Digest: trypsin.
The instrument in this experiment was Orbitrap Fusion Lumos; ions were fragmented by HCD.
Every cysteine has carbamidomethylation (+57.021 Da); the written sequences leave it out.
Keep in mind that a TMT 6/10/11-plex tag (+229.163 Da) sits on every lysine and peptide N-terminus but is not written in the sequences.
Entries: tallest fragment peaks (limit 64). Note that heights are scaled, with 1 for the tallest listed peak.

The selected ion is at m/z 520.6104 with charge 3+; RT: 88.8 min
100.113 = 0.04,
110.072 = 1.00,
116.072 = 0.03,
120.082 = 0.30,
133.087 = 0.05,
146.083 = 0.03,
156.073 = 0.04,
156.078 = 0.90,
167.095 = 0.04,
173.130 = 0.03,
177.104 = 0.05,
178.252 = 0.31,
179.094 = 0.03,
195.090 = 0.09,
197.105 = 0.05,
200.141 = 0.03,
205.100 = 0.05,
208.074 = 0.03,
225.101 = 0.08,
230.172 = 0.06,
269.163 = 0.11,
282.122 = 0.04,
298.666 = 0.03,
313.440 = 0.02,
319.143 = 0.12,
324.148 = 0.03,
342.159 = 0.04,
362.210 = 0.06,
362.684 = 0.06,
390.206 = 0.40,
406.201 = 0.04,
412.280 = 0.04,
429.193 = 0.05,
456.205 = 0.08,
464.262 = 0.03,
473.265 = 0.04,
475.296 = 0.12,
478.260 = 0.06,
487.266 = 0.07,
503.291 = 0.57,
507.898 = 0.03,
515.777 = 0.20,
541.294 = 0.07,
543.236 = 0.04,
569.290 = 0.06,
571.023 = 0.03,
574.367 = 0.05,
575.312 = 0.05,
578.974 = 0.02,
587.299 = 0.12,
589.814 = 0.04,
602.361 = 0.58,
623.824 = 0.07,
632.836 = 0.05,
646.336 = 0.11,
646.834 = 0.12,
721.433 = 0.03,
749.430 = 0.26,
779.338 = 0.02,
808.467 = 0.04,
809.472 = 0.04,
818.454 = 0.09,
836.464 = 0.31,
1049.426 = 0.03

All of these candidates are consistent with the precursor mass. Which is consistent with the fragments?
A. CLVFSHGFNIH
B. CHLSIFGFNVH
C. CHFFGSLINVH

Option A, CLVFSHGFNIH. Totals of matched b and y ions: 13 for A, 2 for B and 2 for C.

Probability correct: 0.99
Peak labels: 110.072 -> immonium H, 120.082 -> immonium F, 156.078 -> y1, 167.095 -> internal HG-CO, 177.104 -> internal GF-CO, 195.090 -> internal HG, 197.105 -> internal SH-CO, 205.100 -> internal GF, 225.101 -> internal SH, 230.172 -> whole tag, 269.163 -> y2, 282.122 -> internal SHG, 319.143 -> internal GFN, 342.159 -> internal HGF, 362.210 -> a1, 362.684 -> y6++, 390.206 -> b1, 406.201 -> y7++, 429.193 -> internal FSHG, 456.205 -> internal HGFN, 475.296 -> a2, 478.260 -> b6-H2O++, 487.266 -> b6++, 503.291 -> b2, 515.777 -> b7++, 574.367 -> a3, 587.299 -> y5, 602.361 -> b3, 646.336 -> b9++, 646.834 -> b9++ iso1, 721.433 -> a4, 749.430 -> b4, 808.467 -> a5, 809.472 -> a5 iso1, 818.454 -> b5-H2O, 836.464 -> b5